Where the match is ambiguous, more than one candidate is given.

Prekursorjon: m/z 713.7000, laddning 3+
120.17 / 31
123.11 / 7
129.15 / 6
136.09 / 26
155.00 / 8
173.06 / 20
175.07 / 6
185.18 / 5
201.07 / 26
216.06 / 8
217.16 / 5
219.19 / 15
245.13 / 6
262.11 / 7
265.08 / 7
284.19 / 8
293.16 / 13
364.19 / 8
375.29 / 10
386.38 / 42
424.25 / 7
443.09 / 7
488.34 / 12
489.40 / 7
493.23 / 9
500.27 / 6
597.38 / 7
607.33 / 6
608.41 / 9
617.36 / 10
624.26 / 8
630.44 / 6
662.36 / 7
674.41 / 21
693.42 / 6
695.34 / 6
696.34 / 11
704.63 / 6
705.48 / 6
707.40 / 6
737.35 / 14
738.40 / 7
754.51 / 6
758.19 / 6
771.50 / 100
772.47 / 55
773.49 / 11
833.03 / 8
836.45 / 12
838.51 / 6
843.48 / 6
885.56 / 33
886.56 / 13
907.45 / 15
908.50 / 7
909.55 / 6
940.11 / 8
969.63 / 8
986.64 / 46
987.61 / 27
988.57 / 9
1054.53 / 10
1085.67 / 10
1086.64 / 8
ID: AEYEMLVAFVTNPGEILSR
Confidence: 0.99
Elemental formula: C96H151N23O30S
Calculated monoisotopic mass: 2138.0718 Da
Precursor mass error: +3.0 ppm
Explained intensity: 71%
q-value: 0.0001
Order not shown by the fragments: A1-E2
Assigned peaks:
120.17,immonium F
136.09,immonium Y
173.06,a2
175.07,y1
201.07,b2
245.13,y2-NH3
262.11,y2
364.19,b3
375.29,y3
386.38,y7 2+
488.34,y4
493.23,b4
617.36,y5
624.26,b5
674.41,y6
737.35,b6
738.40,b6 isotope
754.51,y7-NH3
771.50,y7
772.47,y7 isotope
836.45,b7
885.56,y8
886.56,y8 isotope
907.45,b8
908.50,b8 isotope
986.64,y9
987.61,y9 isotope
1054.53,b9
1085.67,y10
1086.64,y10 isotope

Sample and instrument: The peptides come from proteins digested with trypsin. Run on Orbitrap Fusion, fragmented with HCD. The fragment scans are low resolution (about ±0.5 m/z).